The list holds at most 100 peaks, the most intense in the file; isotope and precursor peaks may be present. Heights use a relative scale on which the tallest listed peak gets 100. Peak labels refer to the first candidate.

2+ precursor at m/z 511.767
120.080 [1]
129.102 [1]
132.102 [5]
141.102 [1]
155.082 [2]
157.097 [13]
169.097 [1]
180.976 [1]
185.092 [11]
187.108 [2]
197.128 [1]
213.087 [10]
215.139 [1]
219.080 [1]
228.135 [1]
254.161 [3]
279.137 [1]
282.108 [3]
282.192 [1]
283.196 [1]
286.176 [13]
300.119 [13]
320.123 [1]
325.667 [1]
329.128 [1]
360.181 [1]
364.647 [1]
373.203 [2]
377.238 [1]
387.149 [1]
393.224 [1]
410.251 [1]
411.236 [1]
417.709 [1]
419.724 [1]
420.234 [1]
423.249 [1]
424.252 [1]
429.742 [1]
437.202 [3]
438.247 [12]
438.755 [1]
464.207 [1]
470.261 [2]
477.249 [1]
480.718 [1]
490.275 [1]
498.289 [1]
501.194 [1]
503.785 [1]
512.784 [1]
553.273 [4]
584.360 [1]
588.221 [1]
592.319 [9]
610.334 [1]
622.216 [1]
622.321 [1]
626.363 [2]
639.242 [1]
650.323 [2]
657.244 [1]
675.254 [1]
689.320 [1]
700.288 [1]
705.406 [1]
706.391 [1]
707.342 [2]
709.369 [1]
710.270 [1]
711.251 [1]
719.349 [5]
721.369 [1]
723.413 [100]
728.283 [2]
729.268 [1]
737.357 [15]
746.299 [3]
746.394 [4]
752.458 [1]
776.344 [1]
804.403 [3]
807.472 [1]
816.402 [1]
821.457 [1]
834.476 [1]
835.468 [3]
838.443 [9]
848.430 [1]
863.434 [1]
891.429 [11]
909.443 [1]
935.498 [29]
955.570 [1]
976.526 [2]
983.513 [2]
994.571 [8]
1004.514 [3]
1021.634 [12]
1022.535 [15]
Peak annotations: 132.102 -> y(1), 286.176 -> y(3), 373.203 -> y(4), 470.261 -> y(5), 626.363 -> y(6), 723.413 -> y(7), 838.443 -> y(8), 419.724 -> y(8) 2+, 935.498 -> y(9), 185.092 -> b(2), 300.119 -> b(3), 553.273 -> b(5), 650.323 -> b(6), 325.667 -> b(6) 2+, 737.357 -> b(7), 417.709 -> b(8) 2+, 891.429 -> b(9), 705.406 -> y(7)-H2O, 706.391 -> y(7)-NH3, 282.108 -> b(3)-H2O, 719.349 -> b(7)-H2O, 360.181 -> b(7)-H2O 2+, 816.402 -> b(8)-H2O, 157.097 -> a(2), 863.434 -> a(9), 155.082 -> internal PG, 213.087 -> internal PD, 254.161 -> internal PR, 438.247 -> internal PRPS, 592.319 -> internal PRPSPG
Peptide: SPDPRPSPGL
Est. probability: 0.99
Modified residues: none | Molecular formula: C44H71N13O15 | Bonds covered: 9 of 9 | Species: Homo sapiens | Measured neutral mass: 1021.519 Da | Order not fixed by the main ion series: none

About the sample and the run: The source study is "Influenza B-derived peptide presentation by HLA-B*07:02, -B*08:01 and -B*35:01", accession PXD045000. The origin of the sample is Homo sapiens. Sample conditions: strain: C1R.B*07:02; material: B-lymphoblastoid cells; genotype: transfected with HLA-B*07:02; treatment: uninfected; extract: HLA class I peptides immunopurified with W6/32 antibody; fraction: pool 9. There was no protease digestion in this experiment. Instrument | Q Exactive.